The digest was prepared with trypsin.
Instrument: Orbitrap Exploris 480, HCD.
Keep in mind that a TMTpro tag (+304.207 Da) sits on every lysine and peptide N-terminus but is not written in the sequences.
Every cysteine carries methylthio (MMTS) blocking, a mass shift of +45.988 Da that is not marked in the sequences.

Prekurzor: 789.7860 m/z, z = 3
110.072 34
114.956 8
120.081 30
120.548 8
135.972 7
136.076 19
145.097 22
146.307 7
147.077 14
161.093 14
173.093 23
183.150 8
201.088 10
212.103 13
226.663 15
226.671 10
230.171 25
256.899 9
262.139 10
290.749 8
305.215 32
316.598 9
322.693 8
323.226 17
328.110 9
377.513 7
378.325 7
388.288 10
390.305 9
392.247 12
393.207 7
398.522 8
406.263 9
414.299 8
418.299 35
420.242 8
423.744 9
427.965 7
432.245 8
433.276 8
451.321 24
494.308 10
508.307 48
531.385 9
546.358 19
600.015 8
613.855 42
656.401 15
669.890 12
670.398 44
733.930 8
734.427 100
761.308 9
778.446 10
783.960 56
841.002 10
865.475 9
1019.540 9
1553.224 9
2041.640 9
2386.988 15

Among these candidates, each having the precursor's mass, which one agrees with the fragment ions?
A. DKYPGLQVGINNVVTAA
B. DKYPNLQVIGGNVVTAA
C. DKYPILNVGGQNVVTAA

Answer: B, DKYPNLQVIGGNVVTAA. Matched b and y ions by option: 5 for A, 8 for B and 4 for C.

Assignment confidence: 0.99
Labelled peaks:
- y2, 161.093
- y3, 262.139
- b1, 420.242
- b3++, 508.307
- b5++, 613.855
- b6++, 670.398
- b7++, 734.427
- b8++, 783.960
- a1, 392.247
- Y immonium, 136.076
- intact tag, 305.215